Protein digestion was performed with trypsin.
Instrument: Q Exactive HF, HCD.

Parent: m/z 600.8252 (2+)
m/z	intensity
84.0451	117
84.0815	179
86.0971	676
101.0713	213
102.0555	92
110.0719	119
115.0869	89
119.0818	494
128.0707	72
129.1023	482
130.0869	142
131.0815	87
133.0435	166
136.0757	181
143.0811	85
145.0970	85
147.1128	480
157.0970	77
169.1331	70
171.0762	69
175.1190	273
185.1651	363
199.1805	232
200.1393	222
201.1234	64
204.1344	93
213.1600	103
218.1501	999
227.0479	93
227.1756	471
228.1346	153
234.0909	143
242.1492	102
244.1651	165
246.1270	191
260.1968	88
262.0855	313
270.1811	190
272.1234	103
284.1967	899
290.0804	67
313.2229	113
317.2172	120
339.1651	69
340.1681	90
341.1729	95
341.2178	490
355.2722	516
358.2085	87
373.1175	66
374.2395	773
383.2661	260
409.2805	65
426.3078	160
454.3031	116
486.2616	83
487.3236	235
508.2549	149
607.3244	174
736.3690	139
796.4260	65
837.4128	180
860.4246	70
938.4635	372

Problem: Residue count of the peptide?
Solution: Residues: 10.

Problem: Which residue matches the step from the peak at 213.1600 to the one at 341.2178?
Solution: It works out to 128.0578, which fits glutamine (Q) (residue mass 128.0586).

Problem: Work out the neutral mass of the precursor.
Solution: 1199.636 Da; that is (m/z − 1.00728) times 2.

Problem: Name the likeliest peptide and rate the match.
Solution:
#1 VIQNM(ox)IQNPK - 99%

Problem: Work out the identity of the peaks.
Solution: {"86.0971": "Imm-L/I", "341.2178": "b3+", "129.1023": "y1-H2O+", "147.1128": "y1+", "185.1651": "a2+", "101.0713": "Imm-Q", "84.0815": "Imm-K-NH3", "244.1651": "y2+", "130.0869": "y1-NH3+", "84.0451": "Imm-Q-NH3", "313.2229": "a3+", "213.1600": "b2+", "358.2085": "y3+", "486.2616": "y4+", "860.4246": "y7+", "796.4260": "y7-CH4SO+"}
Probable co-eluting peptide: TC(cam)TTEVTMTR, charge 2, m/z 600.27; its peaks: y1+ 175.1190, b2+ 262.0855, y4+ 508.2549, y5+ 607.3244, y6+ 736.3690, y7+ 837.4128, y8+ 938.4635